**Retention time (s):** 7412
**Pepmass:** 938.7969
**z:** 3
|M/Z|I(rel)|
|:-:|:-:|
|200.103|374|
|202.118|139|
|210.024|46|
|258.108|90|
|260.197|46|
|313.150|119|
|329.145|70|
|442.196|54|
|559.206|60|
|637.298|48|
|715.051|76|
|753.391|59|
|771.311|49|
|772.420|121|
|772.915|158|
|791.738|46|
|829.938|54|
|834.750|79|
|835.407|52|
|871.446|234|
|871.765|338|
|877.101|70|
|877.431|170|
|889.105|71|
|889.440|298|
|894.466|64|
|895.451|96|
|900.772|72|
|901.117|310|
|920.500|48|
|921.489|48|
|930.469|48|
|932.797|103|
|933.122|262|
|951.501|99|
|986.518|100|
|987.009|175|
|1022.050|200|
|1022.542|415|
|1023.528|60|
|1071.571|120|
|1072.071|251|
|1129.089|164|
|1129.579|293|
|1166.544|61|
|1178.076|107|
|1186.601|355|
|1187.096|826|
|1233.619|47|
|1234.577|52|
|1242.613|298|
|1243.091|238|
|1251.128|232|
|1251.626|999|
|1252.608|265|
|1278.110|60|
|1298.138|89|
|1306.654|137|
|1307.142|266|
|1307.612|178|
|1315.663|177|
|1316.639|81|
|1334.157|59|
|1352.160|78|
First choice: [Carbamyl]-AAQEDDVAALEDEIARREEELASLK
Certainty: very low, 25%
Observed mass: 2813.369 Da
What each peak is:
260.20  y2
329.15  internal AQE
772.42  y13^2
772.92  y13^2 iso1
829.94  y14^2
877.10  y23^3
877.43  y23^3 iso1
894.47  y15^2
932.80  p-H2O^3
933.12  p-NH3^3
986.52  y17^2
1022.05  y18^2
1071.57  y19^2
1072.07  y19^2 iso1
1129.09  y20^2
1178.08  y21-NH3^2
1186.60  y21^2
1187.10  y21^2 iso1
1234.58  b22^2
1242.61  y22-NH3^2
1251.13  y22^2
1278.11  b23^2
1306.65  y23-NH3^2

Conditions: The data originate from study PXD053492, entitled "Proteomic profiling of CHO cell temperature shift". Sample from Cricetulus griseus. Conditions of this sample: strain: CHO-K1 (monoclonal antibody producing); material: cells; medium: SFM-II; treatment: 37 °C (no shift). Enzyme used for proteolysis: trypsin. Tandem mass spectra were obtained on Orbitrap Eclipse by means of HCD fragmentation.